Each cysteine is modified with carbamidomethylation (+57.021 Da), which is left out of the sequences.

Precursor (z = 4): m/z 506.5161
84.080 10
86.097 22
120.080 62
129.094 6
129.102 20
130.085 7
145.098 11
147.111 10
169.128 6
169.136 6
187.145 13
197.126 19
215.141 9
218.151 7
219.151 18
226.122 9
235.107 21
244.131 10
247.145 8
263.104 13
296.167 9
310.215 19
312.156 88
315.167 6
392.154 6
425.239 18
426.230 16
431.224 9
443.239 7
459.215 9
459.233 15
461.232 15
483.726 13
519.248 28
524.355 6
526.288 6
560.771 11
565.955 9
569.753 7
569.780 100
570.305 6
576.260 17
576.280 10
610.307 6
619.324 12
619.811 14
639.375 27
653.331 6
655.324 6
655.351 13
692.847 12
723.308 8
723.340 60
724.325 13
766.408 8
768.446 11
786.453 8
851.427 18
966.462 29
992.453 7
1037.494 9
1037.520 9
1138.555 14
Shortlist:
  ITLPVDFVTADKFDENAK | 99%
Mods: none
Calculated mass: 2022.0310 Da
Matched intensity: 77%
Protein: Phosphoglycerate kinase 1 (PGK1, P00558)
Stretches of unproven order: I1-T2, P4-V5, E15-N16
Ion assignments:
m/z 84.080: imm(K-17)
m/z 86.097: imm(L/I)
m/z 120.080: imm(F)
m/z 129.102: y1-18
m/z 130.085: y1-17
m/z 147.111: y1
m/z 187.145: a2
m/z 197.126: b2-18
m/z 215.141: b2
m/z 218.151: y2
m/z 219.151: internal-FV-28
m/z 235.107: internal-DF-28
m/z 244.131: internal-DK
m/z 247.145: internal-FV
m/z 263.104: internal-DF
m/z 310.215: b3-18
m/z 312.156: internal-PVD
m/z 315.167: y3-17
m/z 425.239: internal-LPVD
m/z 461.232: y4
m/z 483.726: y8^2+
m/z 519.248: y9^2+
m/z 524.355: b5
m/z 560.771: y10-18^2+
m/z 565.955: y15^3+
m/z 569.780: y10^2+
m/z 576.260: y5
m/z 610.307: y11-18^2+
m/z 639.375: b6
m/z 692.847: y12^2+
m/z 723.340: y6
m/z 768.446: b7-18
m/z 786.453: b7
m/z 851.427: y7
m/z 966.462: y8
m/z 1037.494: y9
m/z 1138.555: y10

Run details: The sample was prepared from Homo sapiens. Protease: trypsin. Measured on TripleTOF 5600.